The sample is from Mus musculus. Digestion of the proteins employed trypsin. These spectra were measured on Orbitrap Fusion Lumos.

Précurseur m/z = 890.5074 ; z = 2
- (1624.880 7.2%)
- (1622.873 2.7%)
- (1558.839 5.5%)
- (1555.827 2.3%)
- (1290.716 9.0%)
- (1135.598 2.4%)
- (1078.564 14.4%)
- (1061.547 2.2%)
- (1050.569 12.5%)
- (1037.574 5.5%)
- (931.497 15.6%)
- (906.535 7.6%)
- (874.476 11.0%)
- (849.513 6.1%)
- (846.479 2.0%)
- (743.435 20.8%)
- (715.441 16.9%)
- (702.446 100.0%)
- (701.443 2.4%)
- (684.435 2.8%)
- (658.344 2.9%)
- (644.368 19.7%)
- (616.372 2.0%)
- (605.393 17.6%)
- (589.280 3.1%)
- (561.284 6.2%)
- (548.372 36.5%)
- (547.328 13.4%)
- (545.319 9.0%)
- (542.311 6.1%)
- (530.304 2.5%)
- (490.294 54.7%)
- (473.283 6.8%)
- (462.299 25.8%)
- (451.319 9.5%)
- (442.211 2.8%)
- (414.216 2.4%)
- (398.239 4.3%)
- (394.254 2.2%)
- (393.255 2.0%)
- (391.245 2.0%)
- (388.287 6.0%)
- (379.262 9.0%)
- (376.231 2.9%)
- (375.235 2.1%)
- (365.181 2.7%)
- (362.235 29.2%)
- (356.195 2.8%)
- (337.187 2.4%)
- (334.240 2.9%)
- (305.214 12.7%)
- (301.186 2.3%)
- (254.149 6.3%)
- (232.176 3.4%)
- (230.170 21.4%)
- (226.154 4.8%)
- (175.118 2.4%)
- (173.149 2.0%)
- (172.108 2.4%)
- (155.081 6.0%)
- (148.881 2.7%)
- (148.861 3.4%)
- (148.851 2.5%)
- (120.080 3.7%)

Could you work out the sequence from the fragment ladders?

The neutral mass calculated from the precursor m/z 890.5074 and charge 2+ is 1779.000 Da.

The y ladder begins at 19.018 (water plus a proton) and is read from the C-terminus:
y1 451.319: +432.301 = K(+304.21)
y2 548.372: +97.053 = P
y3 605.393: +57.021 = G
y4 702.446: +97.053 = P
y5 849.513: +147.067 = F
y6 906.535: +57.022 = G
y7 1037.574: +131.039 = M
y? 1290.716: +253.142 = a mass that would fit P + R
Between the last y ion and the whole peptide (MH+): 489.29 = a mass that would fit A + N, or G + Q, after taking off the terminal +304.21

From the N-terminus, the b series, with one proton (1.007) as its origin:
b1 362.235: +361.228 = G with the terminal +304.21
b2 490.294: +128.059 = Q
b4 644.368: +154.074 = a mass that would fit G + P
b5 743.435: +99.067 = V
b6 874.476: +131.041 = M
b7 931.497: +57.021 = G
b8 1078.564: +147.067 = F

Reading, N- to C-terminus: [TMTpro]-GQ<gap 154.074>VMGFPGPK[TMTpro] (unresolved stretches are given as masses).

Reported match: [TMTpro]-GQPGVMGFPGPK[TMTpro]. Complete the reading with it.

154.074 Da is PG, whose residues add up to 154.074.
Whole peptide: calculated 1779.000 Da, measured 1779.000.

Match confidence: 99%
Peak identities: 120.080 -> imm. F, 155.081 -> internal PG, 254.149 -> internal PGV, 305.214 -> intact tag, 334.240 -> a1, 362.235 -> b1, 442.211 -> internal PGVMG, 451.319 -> y1, 462.299 -> a2, 490.294 -> b2, 548.372 -> y2, 589.280 -> internal PGVMGF, 605.393 -> y3, 616.372 -> a4, 644.368 -> b4, 684.435 -> y4-H2O, 702.446 -> y4, 715.441 -> a5, 743.435 -> b5, 846.479 -> a6, 849.513 -> y5, 874.476 -> b6, 906.535 -> y6, 931.497 -> b7, 1037.574 -> y7, 1050.569 -> a8, 1061.547 -> b8-NH3, 1078.564 -> b8, 1290.716 -> y10